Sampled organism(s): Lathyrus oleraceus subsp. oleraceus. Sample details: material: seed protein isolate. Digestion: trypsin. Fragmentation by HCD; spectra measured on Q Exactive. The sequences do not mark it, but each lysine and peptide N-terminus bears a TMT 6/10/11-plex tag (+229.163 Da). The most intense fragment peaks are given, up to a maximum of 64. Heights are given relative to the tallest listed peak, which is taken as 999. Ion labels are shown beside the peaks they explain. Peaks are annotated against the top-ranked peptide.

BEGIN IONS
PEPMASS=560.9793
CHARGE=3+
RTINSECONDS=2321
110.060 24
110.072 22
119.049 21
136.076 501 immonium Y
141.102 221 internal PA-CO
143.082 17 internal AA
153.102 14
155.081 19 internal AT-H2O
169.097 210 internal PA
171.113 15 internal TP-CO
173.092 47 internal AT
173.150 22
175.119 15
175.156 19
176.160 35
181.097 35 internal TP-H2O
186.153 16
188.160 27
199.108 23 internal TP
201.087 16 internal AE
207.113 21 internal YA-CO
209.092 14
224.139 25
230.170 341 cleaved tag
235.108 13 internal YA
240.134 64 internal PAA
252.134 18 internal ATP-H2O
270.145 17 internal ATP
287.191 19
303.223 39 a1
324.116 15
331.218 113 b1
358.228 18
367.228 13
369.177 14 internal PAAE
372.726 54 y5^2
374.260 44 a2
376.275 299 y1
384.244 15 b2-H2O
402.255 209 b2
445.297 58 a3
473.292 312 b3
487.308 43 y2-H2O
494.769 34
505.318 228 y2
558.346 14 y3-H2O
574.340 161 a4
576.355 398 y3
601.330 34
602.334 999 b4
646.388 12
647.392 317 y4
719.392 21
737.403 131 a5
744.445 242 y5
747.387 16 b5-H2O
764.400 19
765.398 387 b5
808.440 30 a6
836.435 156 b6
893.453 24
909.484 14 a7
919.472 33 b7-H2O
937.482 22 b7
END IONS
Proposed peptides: {"TAAEYATPAAEK": "99%"}
Formula: C69[13C]8H123N15[15N]2O24 | Theoretical neutral mass: 1679.9136 Da | Precursor mass error: +1.5 ppm | Share of listed intensity explained: 93% | Cleavages seen: 11 of 11 | Measured neutral mass: 1679.916 Da